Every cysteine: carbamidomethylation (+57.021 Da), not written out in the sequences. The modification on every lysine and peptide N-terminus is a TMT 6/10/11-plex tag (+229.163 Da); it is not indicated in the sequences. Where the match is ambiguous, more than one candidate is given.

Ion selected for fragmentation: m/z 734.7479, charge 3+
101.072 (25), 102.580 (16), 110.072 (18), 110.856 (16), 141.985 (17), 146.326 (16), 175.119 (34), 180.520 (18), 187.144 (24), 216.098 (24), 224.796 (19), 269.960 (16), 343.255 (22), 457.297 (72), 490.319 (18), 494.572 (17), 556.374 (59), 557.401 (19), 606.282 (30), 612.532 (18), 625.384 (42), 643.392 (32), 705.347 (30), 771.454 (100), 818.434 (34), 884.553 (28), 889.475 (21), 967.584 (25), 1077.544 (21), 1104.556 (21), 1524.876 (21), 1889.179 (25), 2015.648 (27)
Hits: {"LNVSQLTINTAIVYMHR": "99%"}
Modifications: only the fixed ones; Chemical formula: C95[13C]4H165N26[15N]O27S; Calculated monoisotopic mass: 2201.2193 Da; Error: +1.1 ppm; Intensity explained: 67%; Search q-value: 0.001; Precursor neutral mass: 2201.222 Da
Labelled peaks:
175.119,y1
606.282,y4
705.347,y5
818.434,y6
889.475,y7
1104.556,y9
343.255,b1
457.297,b2
556.374,b3
643.392,b4
771.454,b5
884.553,b6
625.384,b4-H2O
967.584,b7-H2O
216.098,internal SQ
101.072,imm Q
110.072,imm H

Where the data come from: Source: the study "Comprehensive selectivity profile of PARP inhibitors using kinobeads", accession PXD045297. Origin (species): Homo sapiens. Proteins were proteolysed with trypsin.